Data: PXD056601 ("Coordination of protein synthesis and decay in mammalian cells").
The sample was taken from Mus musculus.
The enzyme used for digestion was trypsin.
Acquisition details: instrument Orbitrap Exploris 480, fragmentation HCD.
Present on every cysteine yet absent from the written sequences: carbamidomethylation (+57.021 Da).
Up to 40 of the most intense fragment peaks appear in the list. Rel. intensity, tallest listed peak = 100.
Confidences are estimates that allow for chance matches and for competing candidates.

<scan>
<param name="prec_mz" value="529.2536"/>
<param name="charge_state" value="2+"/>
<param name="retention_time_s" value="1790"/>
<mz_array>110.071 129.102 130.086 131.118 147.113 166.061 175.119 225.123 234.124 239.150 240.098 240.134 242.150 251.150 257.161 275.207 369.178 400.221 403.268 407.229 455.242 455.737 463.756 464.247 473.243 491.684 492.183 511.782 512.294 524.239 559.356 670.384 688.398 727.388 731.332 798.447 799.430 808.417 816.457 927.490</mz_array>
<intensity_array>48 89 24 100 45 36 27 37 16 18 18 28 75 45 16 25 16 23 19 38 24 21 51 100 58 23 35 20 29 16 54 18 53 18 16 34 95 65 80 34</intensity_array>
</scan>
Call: NSESQHSLR
How sure: 90%
Competing matches: none found
Modifications: none
Elemental formula: C41H68N16O17
Bond coverage: 3 of 8
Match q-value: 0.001
Measured neutral mass: 1056.493 Da
Stretches of unproven order: N1-E3, S4-Q5, H6-L8
Explained peaks:
175.12,y1
512.29,y4
727.39,y6
110.07,imm H